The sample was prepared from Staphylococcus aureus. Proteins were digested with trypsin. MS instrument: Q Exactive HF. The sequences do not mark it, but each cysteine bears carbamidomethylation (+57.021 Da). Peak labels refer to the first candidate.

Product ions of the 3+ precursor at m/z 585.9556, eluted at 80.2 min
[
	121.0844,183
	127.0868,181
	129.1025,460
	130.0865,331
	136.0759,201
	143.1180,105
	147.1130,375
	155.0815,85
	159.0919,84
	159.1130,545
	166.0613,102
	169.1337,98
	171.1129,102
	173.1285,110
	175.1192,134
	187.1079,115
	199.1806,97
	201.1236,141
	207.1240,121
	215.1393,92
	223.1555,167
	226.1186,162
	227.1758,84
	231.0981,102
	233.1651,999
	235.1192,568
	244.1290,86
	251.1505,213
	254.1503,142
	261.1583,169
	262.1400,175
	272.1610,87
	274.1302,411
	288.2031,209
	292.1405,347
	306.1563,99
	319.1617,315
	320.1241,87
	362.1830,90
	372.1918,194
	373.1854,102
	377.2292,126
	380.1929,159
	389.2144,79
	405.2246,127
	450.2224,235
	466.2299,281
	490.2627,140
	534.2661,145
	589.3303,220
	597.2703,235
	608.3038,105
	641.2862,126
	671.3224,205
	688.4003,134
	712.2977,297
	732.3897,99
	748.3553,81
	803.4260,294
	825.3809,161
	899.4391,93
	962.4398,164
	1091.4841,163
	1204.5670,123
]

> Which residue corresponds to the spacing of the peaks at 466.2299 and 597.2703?
With a residue mass of 131.0405, methionine (M) matches the gap of 131.0404.

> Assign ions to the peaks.
129.10 (y1-H2O); 130.09 (y1-NH3); 147.11 (y1); 233.17 (a2); 244.13 (y2-H2O); 261.16 (b2); 262.14 (y2); 292.14 (internal GPH); 319.16 (y3); 320.12 (internal FGD); 362.18 (internal HLE-H2O); 380.19 (internal HLE); 405.22 (internal IGPH); 466.23 (y4); 597.27 (y5); 671.32 (y11^2+); 712.30 (y6); 748.36 (y13^2+); 825.38 (y7); 962.44 (y8); 1091.48 (y9); 1204.57 (y10)

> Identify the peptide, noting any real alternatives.
FIGPHLEHLDMFGDK (99%)

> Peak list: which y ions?
y1, y2, y3, y4, y5, y6, y7, y8, y9, y10, y11 and y13.

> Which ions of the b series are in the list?
b2.

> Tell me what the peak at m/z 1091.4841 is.
m/z: 1091.4841 | Ion: y9 | Description: the last 9 residues (EHLDMFGDK), charge 1+